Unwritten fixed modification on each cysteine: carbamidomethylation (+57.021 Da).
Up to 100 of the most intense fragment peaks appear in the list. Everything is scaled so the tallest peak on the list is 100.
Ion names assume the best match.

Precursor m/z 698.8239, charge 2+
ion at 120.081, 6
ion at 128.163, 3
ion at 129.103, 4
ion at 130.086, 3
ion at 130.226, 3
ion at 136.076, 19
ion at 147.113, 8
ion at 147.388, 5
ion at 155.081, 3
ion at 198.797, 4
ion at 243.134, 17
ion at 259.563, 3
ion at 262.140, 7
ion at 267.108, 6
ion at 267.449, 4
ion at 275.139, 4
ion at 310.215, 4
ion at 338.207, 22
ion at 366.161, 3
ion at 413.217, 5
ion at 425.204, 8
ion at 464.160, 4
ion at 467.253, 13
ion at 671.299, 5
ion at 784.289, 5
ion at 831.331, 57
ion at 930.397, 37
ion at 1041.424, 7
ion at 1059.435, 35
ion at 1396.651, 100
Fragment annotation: y1+ +K at 147.113, y3+ +HE at 413.217, y5+ +EE at 671.299, y6+ +C at 831.331, y7+ +V at 930.397, y8+ +E at 1059.435, b3+ +(pyro)-QII at 338.207, b4+ +E at 467.253, y1-H2O+ at 129.103, y1-NH3+ at 130.086, y8-H2O+ at 1041.424, a3+ at 310.215, IE internal at 243.134, EH internal at 267.108
Best match: (pyro)-QIIEVCEEHEK (0.99)
Modified residues: cyclisation to pyroglutamate on the N-terminus; Monoisotopic mass: 1395.6340 Da; Mass error: -0.6 ppm; Explained intensity: 55%; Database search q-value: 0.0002; Residues the ladder does not order: Q1-I3, H9-E10

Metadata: Organisms in this study: Spodoptera frugiperda and Trichoplusia ni. Conditions of this sample: strain: High Five; material: cells; extract: tryptic peptides, high pH reversed-phase prefractionated; method: MaxQuant Andromeda peak list, HCD FTMS. Digestion was done with trypsin. Note that fragments of known charge are reported as if singly charged.